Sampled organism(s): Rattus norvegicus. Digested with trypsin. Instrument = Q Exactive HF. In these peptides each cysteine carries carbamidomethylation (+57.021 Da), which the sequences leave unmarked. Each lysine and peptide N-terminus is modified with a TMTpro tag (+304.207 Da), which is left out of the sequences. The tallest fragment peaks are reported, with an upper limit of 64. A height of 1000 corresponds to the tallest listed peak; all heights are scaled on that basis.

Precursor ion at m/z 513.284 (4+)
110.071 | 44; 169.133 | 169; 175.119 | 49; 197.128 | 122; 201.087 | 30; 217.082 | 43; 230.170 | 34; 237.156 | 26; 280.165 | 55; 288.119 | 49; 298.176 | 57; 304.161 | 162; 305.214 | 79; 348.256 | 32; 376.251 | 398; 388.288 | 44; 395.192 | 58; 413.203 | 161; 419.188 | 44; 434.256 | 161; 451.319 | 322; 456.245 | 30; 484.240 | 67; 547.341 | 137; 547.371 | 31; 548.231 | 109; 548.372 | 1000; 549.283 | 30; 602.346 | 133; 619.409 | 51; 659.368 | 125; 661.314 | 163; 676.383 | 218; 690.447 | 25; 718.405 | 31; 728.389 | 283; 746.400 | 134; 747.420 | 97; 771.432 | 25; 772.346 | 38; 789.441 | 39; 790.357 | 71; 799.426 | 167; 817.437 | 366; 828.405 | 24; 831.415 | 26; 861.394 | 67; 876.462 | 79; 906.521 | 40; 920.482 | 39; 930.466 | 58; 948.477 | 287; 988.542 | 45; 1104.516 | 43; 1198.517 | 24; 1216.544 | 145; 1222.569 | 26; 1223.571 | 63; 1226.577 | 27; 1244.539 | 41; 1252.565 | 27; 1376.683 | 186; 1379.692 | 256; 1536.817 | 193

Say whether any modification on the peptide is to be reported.
No, none.

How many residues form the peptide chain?
15 residues long.

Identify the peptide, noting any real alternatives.
APEGSAMPVTDAAPK (confidence 99%)

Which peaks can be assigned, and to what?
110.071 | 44 ?; 169.133 | 169 int PV-CO; 175.119 | 49 ?; 197.128 | 122 int PV; 201.087 | 30 ?; 217.082 | 43 int TD; 230.170 | 34 ?; 237.156 | 26 ?; 280.165 | 55 int PVT-H2O; 288.119 | 49 int TDA; 298.176 | 57 int PVT; 304.161 | 162 ?; 305.214 | 79 whole tag; 348.256 | 32 a1; 376.251 | 398 b1; 388.288 | 44 ?; 395.192 | 58 ?; 413.203 | 161 int PVTD; 419.188 | 44 ?; 434.256 | 161 ?; 451.319 | 322 y1; 456.245 | 30 ?; 484.240 | 67 int PVTDA; 547.341 | 137 ?; 547.371 | 31 ?; 548.231 | 109 ?; 548.372 | 1000 y2; 549.283 | 30 ?; 602.346 | 133 b3; 619.409 | 51 y3; 659.368 | 125 b4; 661.314 | 163 ?; 676.383 | 218 ?; 690.447 | 25 y4; 718.405 | 31 a5; 728.389 | 283 b5-H2O; 746.400 | 134 b5; 747.420 | 97 ?; 771.432 | 25 ?; 772.346 | 38 ?; 789.441 | 39 a6; 790.357 | 71 ?; 799.426 | 167 b6-H2O; 817.437 | 366 b6; 828.405 | 24 ?; 831.415 | 26 ?; 861.394 | 67 ?; 876.462 | 79 ?; 906.521 | 40 y6; 920.482 | 39 a7; 930.466 | 58 b7-H2O; 948.477 | 287 b7; 988.542 | 45 ?; 1104.516 | 43 ?; 1198.517 | 24 ?; 1216.544 | 145 ?; 1222.569 | 26 ?; 1223.571 | 63 ?; 1226.577 | 27 ?; 1244.539 | 41 ?; 1252.565 | 27 ?; 1376.683 | 186 ?; 1379.692 | 256 ?; 1536.817 | 193 ?

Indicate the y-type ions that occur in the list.
y1, y2, y3, y4 and y6.

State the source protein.
Septin-9 (Septin9, Q9QZR6), residues 155 to 169; number of other genes with the same peptide: 1.